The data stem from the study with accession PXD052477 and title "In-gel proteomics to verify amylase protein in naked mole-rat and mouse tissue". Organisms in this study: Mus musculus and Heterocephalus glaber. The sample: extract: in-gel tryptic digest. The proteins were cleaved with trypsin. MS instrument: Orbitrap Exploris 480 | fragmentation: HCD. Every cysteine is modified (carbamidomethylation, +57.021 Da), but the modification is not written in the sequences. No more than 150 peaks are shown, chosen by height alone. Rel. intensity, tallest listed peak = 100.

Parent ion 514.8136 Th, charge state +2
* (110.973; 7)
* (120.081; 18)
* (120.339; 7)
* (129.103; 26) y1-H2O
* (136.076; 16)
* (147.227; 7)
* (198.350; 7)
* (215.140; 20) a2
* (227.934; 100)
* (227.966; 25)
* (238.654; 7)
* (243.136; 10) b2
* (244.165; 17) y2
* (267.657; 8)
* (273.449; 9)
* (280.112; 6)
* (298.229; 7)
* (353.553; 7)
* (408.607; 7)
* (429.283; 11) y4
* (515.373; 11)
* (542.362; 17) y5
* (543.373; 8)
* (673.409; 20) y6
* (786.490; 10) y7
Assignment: ELLMLGKPK
Match confidence: very strong, 99%
Other candidates: none in contention
Elemental formula: C47H85N11O12S | Error: +2.6 ppm | Share of listed intensity explained: 34% | Bonds covered: 5 of 8 | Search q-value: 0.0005 | Neutral mass: 1027.613 Da